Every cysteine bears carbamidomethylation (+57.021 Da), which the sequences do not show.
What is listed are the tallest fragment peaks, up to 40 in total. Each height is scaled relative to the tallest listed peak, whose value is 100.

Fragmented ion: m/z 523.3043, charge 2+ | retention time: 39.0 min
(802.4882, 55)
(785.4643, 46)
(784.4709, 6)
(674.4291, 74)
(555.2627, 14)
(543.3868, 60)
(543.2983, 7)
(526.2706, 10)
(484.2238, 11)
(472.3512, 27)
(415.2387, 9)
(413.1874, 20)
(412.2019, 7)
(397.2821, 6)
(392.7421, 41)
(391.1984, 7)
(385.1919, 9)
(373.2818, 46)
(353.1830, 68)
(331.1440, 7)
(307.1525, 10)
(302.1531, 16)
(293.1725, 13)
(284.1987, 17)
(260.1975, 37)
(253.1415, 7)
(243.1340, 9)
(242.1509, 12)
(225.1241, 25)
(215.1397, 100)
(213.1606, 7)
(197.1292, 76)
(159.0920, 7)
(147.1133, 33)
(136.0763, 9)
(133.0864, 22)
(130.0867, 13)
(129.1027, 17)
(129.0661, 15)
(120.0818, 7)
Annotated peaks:
147.1133 → y(1)
260.1975 → y(2)
373.2818 → y(3)
472.3512 → y(4)
543.3868 → y(5)
674.4291 → y(6)
802.4882 → y(7)
243.1340 → b(2)
129.1027 → y(1)-H2O
130.0867 → y(1)-NH3
785.4643 → y(7)-NH3
225.1241 → b(2)-H2O
353.1830 → b(3)-H2O
484.2238 → b(4)-H2O
555.2627 → b(5)-H2O
215.1397 → a(2)
213.1606 → VL internal
242.1509 → IQ internal
284.1987 → AVL internal
302.1531 → MAV internal
331.1440 → QMA internal
397.2821 → AVLL internal
415.2387 → MAVL internal
Interpretation: EIQMAVLLK via the M+1 peak (confidence 0.90)
Mods: none; Calculated monoisotopic mass: 1043.6049 Da; Share of listed intensity explained: 72%; Bond coverage: 7 of 8; Observed mass: 1044.594 Da (M+1 peak); Residues whose order the peaks leave open: E1-I2

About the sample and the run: The sample is from Homo sapiens. Protein cleavage by trypsin. MS2 fragmentation method: HCD.